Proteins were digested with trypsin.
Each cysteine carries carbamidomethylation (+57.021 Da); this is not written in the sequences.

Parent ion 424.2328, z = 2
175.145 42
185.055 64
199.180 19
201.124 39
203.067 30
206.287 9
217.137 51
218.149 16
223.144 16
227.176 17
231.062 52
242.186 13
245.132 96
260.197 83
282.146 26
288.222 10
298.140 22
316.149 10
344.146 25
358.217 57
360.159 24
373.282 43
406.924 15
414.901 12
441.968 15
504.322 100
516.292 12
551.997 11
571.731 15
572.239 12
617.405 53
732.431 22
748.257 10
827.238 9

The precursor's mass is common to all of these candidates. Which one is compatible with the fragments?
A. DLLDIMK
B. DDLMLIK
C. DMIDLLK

DDLMLIK, labeled B. Number of matched b and y ions: 1 for A, 7 for B and 4 for C.

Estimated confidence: confident, 99%
Peak identities: y2+ 260.197, y3+ 373.282, y4+ 504.322, y5+ 617.405, y6+ 732.431, b2+ 231.062, b3+ 344.146, y2-H2O+ 242.186, a2+ 203.067, a3+ 316.149, int LML 358.217, int DLM 360.159